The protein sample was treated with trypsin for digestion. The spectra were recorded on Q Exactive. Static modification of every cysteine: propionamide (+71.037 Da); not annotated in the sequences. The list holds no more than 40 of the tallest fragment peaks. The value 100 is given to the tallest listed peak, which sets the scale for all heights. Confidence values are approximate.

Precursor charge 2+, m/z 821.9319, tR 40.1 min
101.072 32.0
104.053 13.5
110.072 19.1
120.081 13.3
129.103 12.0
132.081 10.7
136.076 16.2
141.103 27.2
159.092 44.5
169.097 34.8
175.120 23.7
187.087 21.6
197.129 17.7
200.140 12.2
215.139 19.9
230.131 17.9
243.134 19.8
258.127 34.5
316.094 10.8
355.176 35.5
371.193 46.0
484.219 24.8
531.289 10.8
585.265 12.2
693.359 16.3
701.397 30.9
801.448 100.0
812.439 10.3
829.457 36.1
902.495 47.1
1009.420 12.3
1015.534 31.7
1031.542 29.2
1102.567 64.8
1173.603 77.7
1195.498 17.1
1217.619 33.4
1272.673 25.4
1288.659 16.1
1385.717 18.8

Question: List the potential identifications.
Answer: LEQVASWQGINLER
Confidence in the match: near certain

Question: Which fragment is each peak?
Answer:
- 1173.603: y10
- 1102.567: y9
- 371.193: b3
- 159.092: immonium W
- 829.457: y7
- 101.072: immonium Q
- 1015.534: y8
- 701.397: y6
- 1272.673: y11
- 175.120: y1
- 215.139: a2
- 243.134: b2
- 531.289: y4
Probably co-isolated: AWPAWETPGGQLTTK/2 at m/z 821.92, with b3 355.176, y8 801.448, y9 902.495, y10 1031.542, y11 1217.619, y12 1288.659, y13 1385.717